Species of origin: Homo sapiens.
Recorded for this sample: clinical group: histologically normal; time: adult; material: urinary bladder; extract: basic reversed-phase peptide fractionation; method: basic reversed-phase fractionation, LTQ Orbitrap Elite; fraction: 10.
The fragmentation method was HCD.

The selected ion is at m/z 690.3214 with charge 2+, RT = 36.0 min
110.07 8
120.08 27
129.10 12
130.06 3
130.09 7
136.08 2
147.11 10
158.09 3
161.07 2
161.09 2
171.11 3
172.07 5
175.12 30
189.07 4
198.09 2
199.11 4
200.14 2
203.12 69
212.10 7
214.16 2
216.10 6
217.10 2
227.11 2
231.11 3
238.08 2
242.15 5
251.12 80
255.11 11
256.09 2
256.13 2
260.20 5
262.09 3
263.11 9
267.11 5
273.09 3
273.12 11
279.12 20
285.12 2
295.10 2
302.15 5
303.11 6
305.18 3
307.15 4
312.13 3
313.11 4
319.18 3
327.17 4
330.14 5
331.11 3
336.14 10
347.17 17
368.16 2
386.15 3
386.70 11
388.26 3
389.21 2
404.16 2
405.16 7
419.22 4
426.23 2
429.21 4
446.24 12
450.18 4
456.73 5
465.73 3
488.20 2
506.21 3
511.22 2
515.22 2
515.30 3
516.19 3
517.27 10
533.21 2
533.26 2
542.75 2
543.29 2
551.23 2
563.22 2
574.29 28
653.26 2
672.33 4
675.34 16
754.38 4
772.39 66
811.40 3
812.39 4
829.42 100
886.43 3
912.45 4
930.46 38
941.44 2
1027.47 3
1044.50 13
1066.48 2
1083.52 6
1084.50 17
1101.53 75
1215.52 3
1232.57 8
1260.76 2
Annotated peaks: 120.08 immonium F | 158.09 y1-NH3+ | 161.07 int MG-CO | 171.11 int AV | 172.07 int GN | 175.12 y1+ | 189.07 int MG | 198.09 int NT-H2O | 199.11 int PT | 216.10 int NT | 251.12 a2+ | 256.13 int TGP | 273.12 y2-NH3+ | 279.12 b2+ | 303.11 int MGN | 327.17 int PTGA | 330.14 y3-NH3+ | 336.14 b3+ | 347.17 y3+ | 386.70 y8++ | 404.16 int MGNT | 426.23 int PTGAV | 429.21 y4-NH3+ | 446.24 y4+ | 450.18 b4+ | 456.73 y10-H2O++ | 465.73 y10++ | 517.27 y5+ | 533.21 b5-H2O+ | 542.75 y12-NH3++ | 551.23 b5+ | 574.29 y6+ | 675.34 y7+ | 754.38 y8-H2O+ | 772.39 y8+ | 812.39 y9-NH3+ | 829.42 y9+ | 912.45 y10-H2O+ | 930.46 y10+ | 1044.50 y11+ | 1083.52 y12-H2O+ | 1084.50 y12-NH3+ | 1101.53 y12+ | 1232.57 y13+
Likeliest peptide: FMGNTGPTGAVGDR
Probability correct: 99%
Modified residues: none; Calculated monoisotopic mass: 1378.6299 Da; Mass error: -1.2 ppm; Matched intensity: 71%; Taxon: Homo sapiens; Neutral mass: 1378.628 Da